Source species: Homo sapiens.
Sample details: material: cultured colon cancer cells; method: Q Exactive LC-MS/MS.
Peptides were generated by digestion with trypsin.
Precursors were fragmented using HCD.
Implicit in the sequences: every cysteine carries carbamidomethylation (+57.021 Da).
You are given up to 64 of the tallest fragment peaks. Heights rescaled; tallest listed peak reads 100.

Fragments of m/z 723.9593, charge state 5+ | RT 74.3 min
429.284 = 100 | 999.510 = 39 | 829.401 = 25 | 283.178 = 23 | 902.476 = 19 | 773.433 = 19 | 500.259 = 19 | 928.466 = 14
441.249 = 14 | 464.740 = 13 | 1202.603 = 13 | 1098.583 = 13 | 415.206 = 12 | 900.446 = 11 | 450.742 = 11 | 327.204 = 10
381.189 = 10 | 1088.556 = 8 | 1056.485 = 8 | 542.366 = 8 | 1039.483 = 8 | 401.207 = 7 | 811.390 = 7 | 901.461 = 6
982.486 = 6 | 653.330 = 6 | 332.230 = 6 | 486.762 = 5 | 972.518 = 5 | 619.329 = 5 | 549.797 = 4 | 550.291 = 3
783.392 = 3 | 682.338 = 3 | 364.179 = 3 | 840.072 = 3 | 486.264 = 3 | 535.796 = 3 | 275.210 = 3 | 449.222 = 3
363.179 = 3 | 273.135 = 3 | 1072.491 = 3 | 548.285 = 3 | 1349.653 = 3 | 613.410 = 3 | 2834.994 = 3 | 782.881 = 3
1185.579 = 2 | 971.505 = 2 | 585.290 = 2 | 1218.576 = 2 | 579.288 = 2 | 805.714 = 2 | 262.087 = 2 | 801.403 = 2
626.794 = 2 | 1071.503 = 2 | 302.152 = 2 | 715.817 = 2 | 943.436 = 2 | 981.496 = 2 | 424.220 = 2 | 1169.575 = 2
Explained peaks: [(275.210, "y2"), (332.230, "y3"), (429.284, "y4"), (542.366, "y5"), (613.410, "y6"), (773.433, "y7"), (902.476, "y8"), (1088.556, "y9"), (1202.603, "y10"), (1349.653, "y11"), (1039.483, "y18^2"), (840.072, "y22^3"), (381.189, "b3"), (682.338, "b6"), (829.401, "b7"), (415.206, "b7^2"), (928.466, "b8"), (464.740, "b8^2"), (999.510, "b9"), (500.259, "b9^2"), (1098.583, "b10"), (549.797, "b10^2"), (1185.579, "y10-NH3"), (363.179, "b3-H2O"), (811.390, "b7-H2O"), (981.496, "b9-H2O"), (982.486, "b9-NH3"), (801.403, "a7"), (262.087, "M[+15.9949]N internal"), (283.178, "PGK internal"), (302.152, "PFG internal"), (327.204, "PTK internal"), (441.249, "PTKN internal"), (449.222, "PFGF internal"), (619.329, "PFGFVA internal"), (653.330, "PTKNPD internal")]
Proposed peptide: KDHPFGFVAVPTKNPDGTMNLM[+15.9949]NWECAIPGKK (confidence 65%); else KDHPFGFVAVPTKNPDGTM[+15.9949]NLMNWECAIPGKK (confidence 30%)
Positional isomers that this scan does not fully resolve.
Neutral mass: 3614.760 Da